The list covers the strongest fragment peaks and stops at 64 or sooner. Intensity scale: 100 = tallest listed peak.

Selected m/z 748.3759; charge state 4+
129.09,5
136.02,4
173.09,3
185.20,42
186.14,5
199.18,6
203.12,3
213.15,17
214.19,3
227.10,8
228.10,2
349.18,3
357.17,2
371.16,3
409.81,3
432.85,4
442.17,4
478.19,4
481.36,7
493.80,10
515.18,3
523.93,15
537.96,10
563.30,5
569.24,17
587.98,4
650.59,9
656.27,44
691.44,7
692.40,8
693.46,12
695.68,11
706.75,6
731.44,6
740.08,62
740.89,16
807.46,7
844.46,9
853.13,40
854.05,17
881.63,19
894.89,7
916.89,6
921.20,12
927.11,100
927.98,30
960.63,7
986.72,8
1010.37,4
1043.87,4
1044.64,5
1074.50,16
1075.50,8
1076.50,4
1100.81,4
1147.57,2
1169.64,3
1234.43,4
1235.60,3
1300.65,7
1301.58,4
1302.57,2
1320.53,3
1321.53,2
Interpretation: VIPSQEHLDGPLPEPFSNGEIQKESSR
Certainty: firm
Molecular formula: C130H204N36O45
Calculated mass: 2989.4781 Da
Precursor mass error: -1.2 ppm
Explained intensity: 49%
Backbone bonds with an ion: 11 of 26
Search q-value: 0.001
Taxon: Mus musculus
Measured neutral mass: 2989.474 Da
Residues the ladder does not order: V1-I2, P3-H7, L8-D9, G10-L12, N18-K23, S25-R27
Peak identities: a2 = 185.20, b2 = 213.15, y3 = 349.18, y4 = 478.19, y13^3+ = 493.80, y15^3+ = 569.24, y12^2+ = 691.44, b13^2+ = 692.40, y13^2+ = 740.08, y15^2+ = 853.13, b24^3+ = 881.63, y25^3+ = 927.11, y18^2+ = 986.72, y20^2+ = 1100.81, y10 = 1147.57, y11 = 1234.43, y11 13C = 1235.60

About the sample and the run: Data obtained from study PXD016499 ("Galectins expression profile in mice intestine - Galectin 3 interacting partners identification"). This sample is of Mus musculus origin. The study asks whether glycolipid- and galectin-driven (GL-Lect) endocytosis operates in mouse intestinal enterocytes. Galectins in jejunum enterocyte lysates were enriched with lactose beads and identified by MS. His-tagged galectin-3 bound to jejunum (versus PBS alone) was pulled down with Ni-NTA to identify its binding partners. Experimental condition: strain: C57BL/6; material: jejunum enterocytes. Digestion of the proteins employed trypsin. Fragmentation = HCD. Fragment m/z values are accurate only to about 0.5.